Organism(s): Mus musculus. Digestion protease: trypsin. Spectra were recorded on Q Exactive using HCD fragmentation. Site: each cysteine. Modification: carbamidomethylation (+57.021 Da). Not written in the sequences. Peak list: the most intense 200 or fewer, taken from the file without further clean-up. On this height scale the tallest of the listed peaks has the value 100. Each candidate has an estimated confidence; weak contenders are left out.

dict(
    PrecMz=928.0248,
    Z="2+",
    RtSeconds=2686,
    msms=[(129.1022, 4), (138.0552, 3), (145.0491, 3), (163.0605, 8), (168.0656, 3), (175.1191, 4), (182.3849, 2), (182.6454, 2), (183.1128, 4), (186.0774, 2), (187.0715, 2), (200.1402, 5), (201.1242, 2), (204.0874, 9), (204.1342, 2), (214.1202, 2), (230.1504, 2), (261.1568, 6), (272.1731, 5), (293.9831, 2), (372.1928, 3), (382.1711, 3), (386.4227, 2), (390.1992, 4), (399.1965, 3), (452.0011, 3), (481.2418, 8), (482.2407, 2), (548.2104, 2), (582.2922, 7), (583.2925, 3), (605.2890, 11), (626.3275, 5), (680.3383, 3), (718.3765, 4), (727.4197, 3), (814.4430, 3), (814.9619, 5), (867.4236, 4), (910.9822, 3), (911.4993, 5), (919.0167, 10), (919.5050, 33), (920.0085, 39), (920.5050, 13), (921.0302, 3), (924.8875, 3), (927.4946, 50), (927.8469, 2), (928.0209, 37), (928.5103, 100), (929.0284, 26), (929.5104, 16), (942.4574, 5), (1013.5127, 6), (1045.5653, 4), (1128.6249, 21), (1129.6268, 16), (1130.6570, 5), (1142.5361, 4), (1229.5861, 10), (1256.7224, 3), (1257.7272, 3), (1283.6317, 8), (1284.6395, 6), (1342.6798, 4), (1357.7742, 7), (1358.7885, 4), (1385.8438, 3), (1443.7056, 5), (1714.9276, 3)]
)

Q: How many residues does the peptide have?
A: Number of residues: 18.

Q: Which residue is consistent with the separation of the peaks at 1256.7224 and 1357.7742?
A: Measured gap 101.0518 versus residue mass 101.0477: a match to threonine (T).

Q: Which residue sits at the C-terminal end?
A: It is lysine (K).

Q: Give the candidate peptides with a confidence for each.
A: QVGNVTKPTVIISQEGGK
Reliability: 99%

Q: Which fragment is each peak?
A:
- y(1)-H2O, 129.1022
- internal VT-H2O, 183.1128
- internal EG, 187.0715
- a(2), 200.1402
- internal VT, 201.1242
- y(2), 204.1342
- internal NV, 214.1202
- internal TK, 230.1504
- y(3), 261.1568
- y(4)-H2O, 372.1928
- b(4)-NH3, 382.1711
- y(4), 390.1992
- b(4), 399.1965
- b(5)-NH3, 481.2418
- b(5)-NH3 13C, 482.2407
- b(6)-NH3, 582.2922
- b(6)-NH3 13C, 583.2925
- y(6), 605.2890
- y(7), 718.3765
- b(7), 727.4197
- y(16)++, 814.4430
- p-H2O++, 919.0167
- p-NH3++, 919.5050
- p-NH3++ 13C, 920.0085
- p-NH3++ 13C2, 920.5050
- p++, 928.0209
- y(11), 1128.6249
- y(11) 13C, 1129.6268
- y(12), 1256.7224
- y(12) 13C, 1257.7272
- y(13), 1357.7742
- y(13) 13C, 1358.7885

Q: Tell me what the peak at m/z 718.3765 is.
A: m/z: 718.3765 | Ion: y(7) | Description: the last 7 residues (ISQEGGK), charge 1+